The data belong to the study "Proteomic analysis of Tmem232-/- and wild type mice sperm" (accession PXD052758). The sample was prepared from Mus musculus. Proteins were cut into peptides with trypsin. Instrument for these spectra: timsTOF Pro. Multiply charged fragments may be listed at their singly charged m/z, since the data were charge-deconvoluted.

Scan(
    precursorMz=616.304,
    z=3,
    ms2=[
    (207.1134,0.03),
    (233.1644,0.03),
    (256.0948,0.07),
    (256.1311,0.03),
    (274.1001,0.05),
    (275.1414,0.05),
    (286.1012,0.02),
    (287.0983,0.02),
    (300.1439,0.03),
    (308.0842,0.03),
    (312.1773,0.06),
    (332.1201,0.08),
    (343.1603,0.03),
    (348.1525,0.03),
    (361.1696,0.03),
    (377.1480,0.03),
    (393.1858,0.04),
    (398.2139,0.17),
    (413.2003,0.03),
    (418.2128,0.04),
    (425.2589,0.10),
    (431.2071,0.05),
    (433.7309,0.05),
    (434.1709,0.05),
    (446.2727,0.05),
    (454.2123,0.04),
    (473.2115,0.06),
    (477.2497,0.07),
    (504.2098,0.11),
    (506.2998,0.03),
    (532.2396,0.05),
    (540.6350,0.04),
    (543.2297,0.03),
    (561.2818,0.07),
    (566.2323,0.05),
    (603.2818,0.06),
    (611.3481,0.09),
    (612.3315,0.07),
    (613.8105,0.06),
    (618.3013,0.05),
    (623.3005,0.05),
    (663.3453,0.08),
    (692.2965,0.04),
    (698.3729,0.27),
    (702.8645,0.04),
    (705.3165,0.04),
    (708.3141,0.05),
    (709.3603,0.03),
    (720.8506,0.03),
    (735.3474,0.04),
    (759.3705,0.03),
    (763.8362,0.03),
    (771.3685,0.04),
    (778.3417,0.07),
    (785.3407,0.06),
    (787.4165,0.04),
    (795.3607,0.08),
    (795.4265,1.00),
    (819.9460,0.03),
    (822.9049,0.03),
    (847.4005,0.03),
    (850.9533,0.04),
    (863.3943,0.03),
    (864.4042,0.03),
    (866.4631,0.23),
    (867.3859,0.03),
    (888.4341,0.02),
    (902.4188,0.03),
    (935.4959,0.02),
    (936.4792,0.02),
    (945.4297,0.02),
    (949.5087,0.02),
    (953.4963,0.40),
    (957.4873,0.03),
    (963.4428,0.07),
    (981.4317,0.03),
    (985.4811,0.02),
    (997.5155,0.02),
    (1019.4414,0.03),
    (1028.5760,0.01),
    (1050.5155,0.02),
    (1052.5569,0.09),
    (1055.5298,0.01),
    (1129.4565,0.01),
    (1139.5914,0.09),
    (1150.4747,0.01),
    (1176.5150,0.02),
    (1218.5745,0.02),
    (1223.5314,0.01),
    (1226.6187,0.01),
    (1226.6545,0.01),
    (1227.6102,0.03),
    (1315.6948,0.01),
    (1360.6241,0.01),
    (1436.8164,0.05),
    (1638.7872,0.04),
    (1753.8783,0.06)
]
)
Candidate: AN[+0.9840]SFTVSSVSAPSWLHR
Confidence in the match: almost certain, 98%
Mods: deamidation on N2
Elemental formula: C82H123N23O26
Bond coverage: 13 of 16
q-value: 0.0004
From protein: Vigilin (Hdlbp, Q8VDJ3)
Species: Mus musculus
Peak identities:
312.1773	y2
425.2589	y3
611.3481	y4
698.3729	y5
795.4265	y6
398.2139	y6(2+)
866.4631	y7
433.7309	y7(2+)
953.4963	y8
477.2497	y8(2+)
1052.5569	y9
1139.5914	y10
1226.6187	y11
613.8105	y11(2+)
663.3453	y12(2+)
787.4165	y14(2+)
888.4341	y16(2+)
274.1001	b3
708.3141	b7
795.3607	b8
935.4959	y8-H2O
936.4792	y8-NH3
256.0948	b3-H2O
504.2098	b5-H2O
603.2818	b6-H2O
963.4428	b10-H2O
1218.5745	b13-H2O
343.1603	int SAPS
361.1696	int SSVS